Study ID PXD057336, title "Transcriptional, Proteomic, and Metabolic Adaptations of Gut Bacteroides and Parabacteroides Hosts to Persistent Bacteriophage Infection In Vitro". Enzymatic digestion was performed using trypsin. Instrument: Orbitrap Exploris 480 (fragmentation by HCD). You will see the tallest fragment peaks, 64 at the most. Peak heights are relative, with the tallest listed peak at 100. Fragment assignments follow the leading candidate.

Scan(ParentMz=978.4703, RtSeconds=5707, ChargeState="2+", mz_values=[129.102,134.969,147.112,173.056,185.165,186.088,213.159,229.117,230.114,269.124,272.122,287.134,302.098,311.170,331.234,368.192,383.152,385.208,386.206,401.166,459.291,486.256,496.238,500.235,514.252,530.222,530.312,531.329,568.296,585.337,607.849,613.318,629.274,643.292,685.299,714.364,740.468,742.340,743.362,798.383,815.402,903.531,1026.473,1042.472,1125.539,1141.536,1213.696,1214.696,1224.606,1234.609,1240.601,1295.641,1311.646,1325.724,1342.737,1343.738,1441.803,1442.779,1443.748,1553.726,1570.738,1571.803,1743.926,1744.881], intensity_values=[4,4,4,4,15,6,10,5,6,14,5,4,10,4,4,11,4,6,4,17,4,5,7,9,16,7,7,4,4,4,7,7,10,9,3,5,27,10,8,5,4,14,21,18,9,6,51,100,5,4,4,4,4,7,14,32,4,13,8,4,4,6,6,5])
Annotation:
- 129.102: y1-H2O
- 147.112: y1
- 186.088: b2
- 269.124: b3-H2O
- 287.134: b3
- 368.192: b4-H2O
- 386.206: b4
- 514.252: b5
- 643.292: b6-H2O
- 685.299: y6
- 798.383: y7
- 1026.473: y9
- 1125.539: y10
- 1141.536: b11-NH3
- 1224.606: y11
- 1295.641: y12
- 1553.726: y14-NH3
- 1570.738: y14
Candidate: NATVQM(+15.99)AVVPMLC(+57.02)GSSFK
P(correct): 0.70
Close rivals: NATVQMAVVPM(+15.99)LC(+57.02)GSSFK (confidence 0.30)
Precursor neutral mass: 1954.926 Da
Probably mixed in: IVGDEVEPNVYPIAQALK, charge 2, m/z 978.03; its peaks: b2 213.159, y3 331.234, b4 385.208, y4 459.291, b6 613.318, y7 740.468, y8 903.531, y11 1213.696, y12 1342.737, y13 1441.803